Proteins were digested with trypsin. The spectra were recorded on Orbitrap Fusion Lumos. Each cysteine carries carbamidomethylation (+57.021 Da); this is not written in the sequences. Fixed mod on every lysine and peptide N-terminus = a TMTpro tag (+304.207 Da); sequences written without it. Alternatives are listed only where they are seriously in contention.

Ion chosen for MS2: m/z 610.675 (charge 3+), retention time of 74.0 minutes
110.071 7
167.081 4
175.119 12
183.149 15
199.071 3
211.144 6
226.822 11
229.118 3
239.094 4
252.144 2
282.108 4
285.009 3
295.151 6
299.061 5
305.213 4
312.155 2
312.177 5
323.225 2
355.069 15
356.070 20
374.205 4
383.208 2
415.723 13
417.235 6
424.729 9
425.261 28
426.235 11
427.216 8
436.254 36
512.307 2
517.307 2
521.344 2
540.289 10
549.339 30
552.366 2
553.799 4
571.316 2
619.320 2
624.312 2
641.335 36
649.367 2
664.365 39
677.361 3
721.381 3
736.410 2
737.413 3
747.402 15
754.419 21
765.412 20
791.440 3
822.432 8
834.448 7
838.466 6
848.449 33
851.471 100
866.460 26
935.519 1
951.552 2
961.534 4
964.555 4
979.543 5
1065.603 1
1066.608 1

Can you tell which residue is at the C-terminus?
That is arginine (R).

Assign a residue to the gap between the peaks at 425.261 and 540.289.
Gap: 115.028 | Match: aspartate (D) | Residue mass: 115.027

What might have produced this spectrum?
MIDTTLPLTDIHR
Estimated probability: 0.99
Also possible: nothing close

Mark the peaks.
y1	175.12
y2	312.18
y3	425.26
y4	540.29
y5	641.34
y6	754.42
y7	851.47
y7²⁺	426.24
y8	964.56
y9	1065.60
b1	436.25
b2	549.34
b3	664.37
b4	765.41
b5	866.46
b6	979.54
y2-NH3	295.15
y5-NH3	624.31
y6-H2O	736.41
y7-NH3	834.45
y7-H2O²⁺	417.24
b4-H2O	747.40
b5-H2O	848.45
b6-H2O	961.53
a2	521.34
a4	737.41
a5	838.47
a6	951.55
int(LP-CO)	183.15
int(LP)	211.14
int(ID)	229.12
int(PLTD)	427.22
int(PLTDIH)	677.36
Imm-H	110.07
whole tag	305.21
y9+i	1066.61

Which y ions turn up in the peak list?
y1, y2, y3, y4, y5, y6, y7, y8 and y9.